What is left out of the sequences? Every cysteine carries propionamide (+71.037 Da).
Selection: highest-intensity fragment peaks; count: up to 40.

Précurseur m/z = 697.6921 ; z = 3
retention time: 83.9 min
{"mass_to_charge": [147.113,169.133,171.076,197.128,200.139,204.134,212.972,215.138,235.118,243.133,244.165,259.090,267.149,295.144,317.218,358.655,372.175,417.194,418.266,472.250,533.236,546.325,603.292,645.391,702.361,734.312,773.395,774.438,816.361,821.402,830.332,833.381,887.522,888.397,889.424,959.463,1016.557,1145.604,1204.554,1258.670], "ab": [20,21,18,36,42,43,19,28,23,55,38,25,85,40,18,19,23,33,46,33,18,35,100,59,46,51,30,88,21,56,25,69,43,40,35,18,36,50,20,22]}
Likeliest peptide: IM[+15.9949]GSQSNVLEEIEVQTLGK (confidence 0.99)
Modifications: oxidation on M2; Molecular formula: C88H151N23O33S; Share of listed intensity explained: 53%; Backbone bonds with an ion: 13 of 18; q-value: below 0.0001; Species: Bos taurus; Order not shown by the fragments: I1-Q5, S6-N7
Annotated peaks: 147.113 = y1, 204.134 = y2, 317.218 = y3, 418.266 = y4, 546.325 = y5, 645.391 = y6, 774.438 = y7, 887.522 = y8, 1016.557 = y9, 1145.604 = y10, 1258.670 = y11, 533.236 = b5, 734.312 = b7, 833.381 = b8, 1204.554 = b11, 197.128 = b2-CH4SO, 816.361 = b8-NH3, 215.138 = TL internal, 243.133 = LE internal, 259.090 = EE internal, 372.175 = LEE internal

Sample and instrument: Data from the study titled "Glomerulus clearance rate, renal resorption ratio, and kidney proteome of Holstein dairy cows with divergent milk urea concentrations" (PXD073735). Source species: Bos taurus. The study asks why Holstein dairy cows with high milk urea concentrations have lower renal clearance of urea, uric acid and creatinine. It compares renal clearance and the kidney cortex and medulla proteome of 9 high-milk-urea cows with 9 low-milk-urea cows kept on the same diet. The sample: strain: German Holstein; material: kidney cortex and medulla; medium: total mixed ration, 15% crude protein. Proteins were proteolysed with trypsin. Run on Q Exactive HF.